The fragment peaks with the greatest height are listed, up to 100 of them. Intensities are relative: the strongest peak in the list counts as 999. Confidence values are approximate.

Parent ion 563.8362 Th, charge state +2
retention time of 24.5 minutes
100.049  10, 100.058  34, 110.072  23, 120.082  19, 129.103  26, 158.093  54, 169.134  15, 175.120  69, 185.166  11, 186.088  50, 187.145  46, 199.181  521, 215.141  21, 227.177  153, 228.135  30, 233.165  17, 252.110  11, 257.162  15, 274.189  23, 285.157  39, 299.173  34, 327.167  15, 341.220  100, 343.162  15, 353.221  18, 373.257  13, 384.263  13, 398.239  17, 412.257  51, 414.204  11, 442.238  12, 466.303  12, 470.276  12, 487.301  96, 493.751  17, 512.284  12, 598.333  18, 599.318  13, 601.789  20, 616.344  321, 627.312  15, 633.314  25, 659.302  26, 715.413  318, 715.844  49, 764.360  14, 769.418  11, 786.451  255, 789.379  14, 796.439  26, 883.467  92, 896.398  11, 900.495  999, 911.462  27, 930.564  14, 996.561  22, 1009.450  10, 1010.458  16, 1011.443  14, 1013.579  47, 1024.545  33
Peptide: LINAVENVVR (0.99)
Modifications: none; Share of listed intensity explained: 84%; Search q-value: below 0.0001; Source protein: phosphoenolpyruvate--glycerone phosphotransferase (DVU_0979, Q72DF0); Protein positions: 4-13; Organism: Nitratidesulfovibrio vulgaris; Precursor neutral mass: 1125.658 Da; Order not fixed by the main ion series: none
Marked peaks:
ion	m/z
y8+	900.50
a2+	199.18
y5+	616.34
y6+	715.41
y7+	786.45
b2+	227.18
b3+	341.22
y4+	487.30
y8-NH3+	883.47
y1+	175.12
y1-NH3+	158.09
b4+	412.26
internal NA	186.09
y9+	1013.58
internal NAV	285.16
internal INA	299.17
internal IN	228.14
y2+	274.19
y9-NH3+	996.56
y5-H2O+	598.33
internal INAV	398.24
internal VEN	343.16
y2-NH3+	257.16
a4+	384.26
y5-NH3+	599.32
y3+	373.26
y4-NH3+	470.28
y8-NH3++	442.24
y7-NH3+	769.42

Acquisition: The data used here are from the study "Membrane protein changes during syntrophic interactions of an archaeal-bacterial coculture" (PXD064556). The study's record names Nitratidesulfovibrio vulgaris str. Hildenborough and Methanococcus maripaludis S2. Experimental condition: material: whole cells; medium: CCMA medium, anaerobic, 37 °C; time: stationary phase. Digestion: trypsin. MS instrument: Orbitrap Exploris 480 | fragmentation: HCD.